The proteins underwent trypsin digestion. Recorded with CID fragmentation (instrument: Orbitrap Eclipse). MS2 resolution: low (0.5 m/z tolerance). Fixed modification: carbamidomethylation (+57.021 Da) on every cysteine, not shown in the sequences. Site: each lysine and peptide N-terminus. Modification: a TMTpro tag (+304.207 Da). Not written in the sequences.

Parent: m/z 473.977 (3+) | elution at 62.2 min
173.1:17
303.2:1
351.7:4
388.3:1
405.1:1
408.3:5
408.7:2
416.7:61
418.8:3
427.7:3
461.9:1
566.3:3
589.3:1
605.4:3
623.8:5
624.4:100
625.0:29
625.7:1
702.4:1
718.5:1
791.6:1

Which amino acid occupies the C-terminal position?
G = glycine.

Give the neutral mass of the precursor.
1418.909 Da, calculated as (m/z − 1.00728) × 3.

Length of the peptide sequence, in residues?
It has 8 residues.

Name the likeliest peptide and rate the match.
- GQVIIKPG (prob. 99%)

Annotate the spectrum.
y2 = 173.1, b4 2+ = 351.7, b5 2+ = 408.3, y5 2+ = 416.7, b3 = 589.3, y3 = 605.4, b6 2+ = 624.4, b4 = 702.4, y4 = 718.5

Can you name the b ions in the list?
b3, b4, b5 and b6.

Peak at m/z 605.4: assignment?
m/z 605.4 is labelled y3, which refers to the last 3 residues (KPG), charge 1+.